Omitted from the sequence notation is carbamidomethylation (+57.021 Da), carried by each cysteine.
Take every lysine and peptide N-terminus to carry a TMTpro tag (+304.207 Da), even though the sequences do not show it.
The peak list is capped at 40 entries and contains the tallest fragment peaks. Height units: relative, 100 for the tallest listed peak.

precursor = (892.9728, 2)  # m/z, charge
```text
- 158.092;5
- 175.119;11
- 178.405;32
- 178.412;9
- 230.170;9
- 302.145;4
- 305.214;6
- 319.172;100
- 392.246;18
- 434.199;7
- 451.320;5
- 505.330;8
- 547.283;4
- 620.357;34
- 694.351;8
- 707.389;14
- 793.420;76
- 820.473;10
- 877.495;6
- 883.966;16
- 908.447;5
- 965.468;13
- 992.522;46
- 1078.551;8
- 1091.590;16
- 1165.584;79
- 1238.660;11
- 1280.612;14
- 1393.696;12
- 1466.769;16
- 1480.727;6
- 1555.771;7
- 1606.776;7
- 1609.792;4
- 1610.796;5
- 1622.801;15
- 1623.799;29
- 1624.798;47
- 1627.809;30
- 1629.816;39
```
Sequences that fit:
#1 SLDSLGDVFLDSGR, probability 0.99
PTMs: only the fixed ones
Calculated mass: 1783.9277 Da
Error: +1.9 ppm
Matched intensity: 69%
Precursor neutral mass: 1783.931 Da
Cleavage: one end was not made by the enzyme
Peak assignments: y1-NH3 158.092 | y1 175.119 | y3-NH3 302.145 | whole tag 305.214 | y3 319.172 | b1 392.246 | y4 434.199 | b2 505.330 | y5 547.283 | b3 620.357 | y6 694.351 | b4 707.389 | y7 793.420 | b5 820.473 | b6 877.495 | precursor-H2O++ 883.966 | y8 908.447 | y9 965.468 | b7 992.522 | y10 1078.551 | b8 1091.590 | y11 1165.584 | b9 1238.660 | y12 1280.612 | y13 1393.696 | b11 1466.769

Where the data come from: The origin of the sample is Homo sapiens. Digestion of the proteins employed trypsin. How were the spectra acquired? On Orbitrap Fusion Lumos, using HCD.